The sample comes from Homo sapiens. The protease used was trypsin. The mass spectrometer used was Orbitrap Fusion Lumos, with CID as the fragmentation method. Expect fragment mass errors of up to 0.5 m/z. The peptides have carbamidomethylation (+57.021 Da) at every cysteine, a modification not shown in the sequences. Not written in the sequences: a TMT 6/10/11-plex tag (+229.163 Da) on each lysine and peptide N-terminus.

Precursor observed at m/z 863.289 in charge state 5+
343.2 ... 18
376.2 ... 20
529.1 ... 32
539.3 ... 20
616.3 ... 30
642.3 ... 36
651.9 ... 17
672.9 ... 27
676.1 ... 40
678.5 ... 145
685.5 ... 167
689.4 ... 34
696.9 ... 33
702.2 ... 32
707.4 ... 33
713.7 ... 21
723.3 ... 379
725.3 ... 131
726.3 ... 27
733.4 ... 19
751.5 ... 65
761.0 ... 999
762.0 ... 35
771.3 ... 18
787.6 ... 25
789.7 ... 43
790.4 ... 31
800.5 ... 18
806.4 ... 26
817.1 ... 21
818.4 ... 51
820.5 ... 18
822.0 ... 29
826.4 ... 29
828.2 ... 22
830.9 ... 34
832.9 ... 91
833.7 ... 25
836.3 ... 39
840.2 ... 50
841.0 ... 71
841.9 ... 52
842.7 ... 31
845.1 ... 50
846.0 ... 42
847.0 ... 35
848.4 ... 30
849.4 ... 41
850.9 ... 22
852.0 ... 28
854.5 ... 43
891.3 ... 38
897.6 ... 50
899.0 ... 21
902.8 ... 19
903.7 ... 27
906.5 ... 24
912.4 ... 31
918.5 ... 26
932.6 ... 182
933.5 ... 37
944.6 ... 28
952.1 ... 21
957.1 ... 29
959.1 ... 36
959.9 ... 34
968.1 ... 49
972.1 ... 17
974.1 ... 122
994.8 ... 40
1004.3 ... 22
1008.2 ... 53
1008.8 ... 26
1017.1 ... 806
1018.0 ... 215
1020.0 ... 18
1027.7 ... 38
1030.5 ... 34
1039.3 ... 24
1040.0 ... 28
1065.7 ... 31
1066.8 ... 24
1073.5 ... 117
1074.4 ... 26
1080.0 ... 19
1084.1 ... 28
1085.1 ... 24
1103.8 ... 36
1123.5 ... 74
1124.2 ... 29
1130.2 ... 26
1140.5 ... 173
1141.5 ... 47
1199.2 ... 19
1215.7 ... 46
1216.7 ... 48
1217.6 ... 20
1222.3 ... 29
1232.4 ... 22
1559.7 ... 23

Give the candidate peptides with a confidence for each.
1) LICCDILDVLDKHLIPAANTGESKVFYYK, 99%

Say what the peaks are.
343.2 b1+, 539.3 y2+, 616.3 b3+, 678.5 y14+++, 685.5 y3-NH3+ or b13+++, 723.3 b14+++, 761.0 b15+++, 849.4 y4+, 891.3 b5+, 1017.1 y14++, 1073.5 y15++, 1130.2 y16++, 1140.5 b15++, 1559.7 b11+

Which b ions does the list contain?
b1, b3, b5, b11, b14 and b15.